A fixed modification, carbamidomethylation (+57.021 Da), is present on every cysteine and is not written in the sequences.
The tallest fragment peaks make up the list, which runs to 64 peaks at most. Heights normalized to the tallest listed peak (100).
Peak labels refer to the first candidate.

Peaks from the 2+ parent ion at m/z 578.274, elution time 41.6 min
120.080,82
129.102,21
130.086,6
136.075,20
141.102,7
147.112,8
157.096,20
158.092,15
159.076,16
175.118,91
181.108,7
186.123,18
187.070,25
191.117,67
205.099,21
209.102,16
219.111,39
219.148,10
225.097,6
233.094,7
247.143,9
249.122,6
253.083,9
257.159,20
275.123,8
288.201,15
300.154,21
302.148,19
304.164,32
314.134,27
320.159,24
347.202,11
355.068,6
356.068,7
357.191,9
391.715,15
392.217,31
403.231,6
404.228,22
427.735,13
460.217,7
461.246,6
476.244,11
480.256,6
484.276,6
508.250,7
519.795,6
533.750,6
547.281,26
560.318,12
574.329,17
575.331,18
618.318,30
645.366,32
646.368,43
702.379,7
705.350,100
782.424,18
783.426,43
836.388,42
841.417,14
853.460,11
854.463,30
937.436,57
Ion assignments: 175.118 (y1 +R), 347.202 (y3 +TA), 476.244 (y4 +E), 547.281 (y5 +A), 618.318 (y6 +A), 705.350 (y7 +S), 836.388 (y8 +M), 937.436 (y9 +T), 219.111 (b2 +AF), 320.159 (b3 +T), 158.092 (y1-NH3), 460.217 (y9-H2O++), 533.750 (y10-H2O++), 302.148 (b3-H2O), 191.117 (a2), 159.076 (internal-SA), 205.099 (internal-TM-CO), 233.094 (internal-TM), 249.122 (internal-FT), 120.080 (imm F)
Proposed peptides:
#1 AFTMSAAETAR	0.99
Elemental formula: C48H78N14O17S | Theoretical neutral mass: 1154.5390 Da | Intensity explained: 49% | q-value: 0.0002 | Observed mass: 1154.533 Da

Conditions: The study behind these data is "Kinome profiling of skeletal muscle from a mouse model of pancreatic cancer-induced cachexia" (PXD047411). Sample source (organism): Mus musculus. Sample details: strain: C57BL/6J; material: quadriceps muscle; extract: multiplexed kinase inhibitor bead enrichment. The peptides come from proteins digested with trypsin. Fragment spectra were generated by HCD and measured on Q Exactive HF.